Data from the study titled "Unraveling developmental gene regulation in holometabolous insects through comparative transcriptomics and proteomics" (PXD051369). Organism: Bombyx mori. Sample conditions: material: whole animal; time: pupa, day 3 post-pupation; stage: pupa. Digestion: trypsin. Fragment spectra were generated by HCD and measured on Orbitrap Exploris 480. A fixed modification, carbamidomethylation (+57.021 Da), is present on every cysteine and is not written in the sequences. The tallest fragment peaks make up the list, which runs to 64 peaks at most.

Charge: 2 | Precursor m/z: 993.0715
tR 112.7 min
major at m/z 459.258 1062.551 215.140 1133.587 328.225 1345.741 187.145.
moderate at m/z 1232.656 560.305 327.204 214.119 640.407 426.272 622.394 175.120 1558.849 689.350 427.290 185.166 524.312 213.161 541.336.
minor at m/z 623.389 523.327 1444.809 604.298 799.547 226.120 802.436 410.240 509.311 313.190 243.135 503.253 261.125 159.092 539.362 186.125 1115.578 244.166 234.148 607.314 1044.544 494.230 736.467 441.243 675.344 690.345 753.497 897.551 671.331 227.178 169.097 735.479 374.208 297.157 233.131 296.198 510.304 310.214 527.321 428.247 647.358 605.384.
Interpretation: TILVNVLVAPYIETPQSK (99%)
Mods: none | Molecular formula: C92H153N21O27 | Error: +2.0 ppm | Intensity explained: 85% | Bond coverage: 13 of 17 | Protein: Ig-like domain-containing protein (A0A8R2M1R1) | Species: Bombyx mori | Measured neutral mass: 1984.128 Da
Interpreted peaks: [(169.097, "internal-AP"), (185.166, "internal-LV-CO"), (186.125, "internal-VN-CO"), (187.145, "a2"), (213.161, "internal-LV"), (214.119, "internal-VN"), (215.140, "b2"), (226.120, "internal-PQ"), (227.178, "internal-IL"), (233.131, "internal-PY-CO"), (234.148, "y2"), (243.135, "internal-IE"), (261.125, "internal-PY"), (310.214, "b3-H2O"), (313.190, "internal-VNV"), (327.204, "internal-LVN"), (328.225, "b3"), (374.208, "internal-PYI"), (426.272, "internal-LVNV"), (427.290, "b4"), (441.243, "y4-H2O"), (459.258, "y4"), (503.253, "internal-PYIE"), (523.327, "b5-H2O"), (524.312, "b5-NH3"), (541.336, "b5"), (560.305, "y5"), (604.298, "internal-PYIET"), (622.394, "b6-H2O"), (640.407, "b6"), (689.350, "y6"), (735.479, "b7-H2O"), (736.467, "b7-NH3"), (802.436, "y7"), (1044.544, "y9-H2O"), (1062.551, "y9"), (1115.578, "y10-H2O"), (1133.587, "y10"), (1232.656, "y11"), (1345.741, "y12"), (1444.809, "y13"), (1558.849, "y14")]